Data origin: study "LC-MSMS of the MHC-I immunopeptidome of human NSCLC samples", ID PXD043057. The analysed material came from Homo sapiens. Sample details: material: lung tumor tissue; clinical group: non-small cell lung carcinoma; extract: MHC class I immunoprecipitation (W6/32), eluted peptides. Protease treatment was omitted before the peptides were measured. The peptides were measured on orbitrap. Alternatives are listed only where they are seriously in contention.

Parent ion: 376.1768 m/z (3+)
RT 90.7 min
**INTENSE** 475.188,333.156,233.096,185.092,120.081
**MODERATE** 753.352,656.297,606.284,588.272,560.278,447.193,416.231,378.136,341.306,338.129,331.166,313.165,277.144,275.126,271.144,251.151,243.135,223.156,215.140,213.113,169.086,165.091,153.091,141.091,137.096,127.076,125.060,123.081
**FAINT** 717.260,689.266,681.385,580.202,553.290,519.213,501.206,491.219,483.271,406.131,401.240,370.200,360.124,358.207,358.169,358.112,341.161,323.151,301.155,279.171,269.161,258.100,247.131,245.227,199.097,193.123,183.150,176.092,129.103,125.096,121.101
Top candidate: IEMPCHHLF - 99%
Formula: C51H75N13O12S2
Theoretical neutral mass: 1125.5100 Da
Share of listed intensity explained: 33%
Bonds covered: 6 of 8
Source protein: E3 ubiquitin-protein ligase RNF181 (RNF181, Q9P0P0)
Organism: Homo sapiens
Measured neutral mass: 1125.509 Da
Order taken from the database: I1-E2, L8-F9
Fragment assignments:
120.08	imm. F
475.19	internal-PCHH
753.35	y6
338.13	internal-PCH
588.27	internal-PCHHL
416.23	y3
215.14	a2
656.30	y5
378.14	internal-CHH
243.14	b2
553.29	y4
279.17	y2
491.22	internal-CHHL